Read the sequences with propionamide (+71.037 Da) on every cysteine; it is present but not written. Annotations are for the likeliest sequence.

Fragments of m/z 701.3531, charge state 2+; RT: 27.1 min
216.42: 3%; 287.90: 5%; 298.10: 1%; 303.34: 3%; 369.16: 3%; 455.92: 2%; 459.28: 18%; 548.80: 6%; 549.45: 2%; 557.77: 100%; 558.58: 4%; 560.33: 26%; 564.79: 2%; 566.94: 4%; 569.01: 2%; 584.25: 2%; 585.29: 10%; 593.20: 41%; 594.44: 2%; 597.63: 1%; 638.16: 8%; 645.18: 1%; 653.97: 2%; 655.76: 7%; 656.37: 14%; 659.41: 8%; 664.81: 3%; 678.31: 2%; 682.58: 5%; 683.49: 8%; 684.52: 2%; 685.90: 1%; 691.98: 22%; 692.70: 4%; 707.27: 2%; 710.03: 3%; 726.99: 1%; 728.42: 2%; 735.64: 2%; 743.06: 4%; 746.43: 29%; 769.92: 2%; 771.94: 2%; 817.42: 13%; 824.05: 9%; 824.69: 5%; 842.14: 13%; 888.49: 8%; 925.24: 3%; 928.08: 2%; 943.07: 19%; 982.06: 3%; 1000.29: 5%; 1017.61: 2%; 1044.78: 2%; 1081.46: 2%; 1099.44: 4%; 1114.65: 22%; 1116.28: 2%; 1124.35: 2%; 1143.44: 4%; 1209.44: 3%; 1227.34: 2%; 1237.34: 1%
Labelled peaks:
y11^2: 557.77
y12^2: 593.20
y7: 746.43
y5: 560.33
y11: 1114.65
y4: 459.28
b7: 656.37
y8: 817.42
b6: 585.29
b7-H2O: 638.16
y9: 888.49
y6: 659.41
b12: 1099.44
y2: 303.34
y7-H2O: 728.42
What it could be:
  SEAPEAASVTGVQR (prob. 0.99)
Modified residues: none
Elemental formula: C57H96N18O23
Matched intensity: 61%
Bonds covered: 9 of 13
Species: Desulfovibrio falkowii
Neutral mass: 1400.692 Da

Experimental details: Derived from Desulfovibrio falkowii. The digesting enzyme was trypsin. For these measurements the instrument was LTQ Orbitrap and fragmentation was done by CID. The fragment scans are low resolution (about ±0.5 m/z).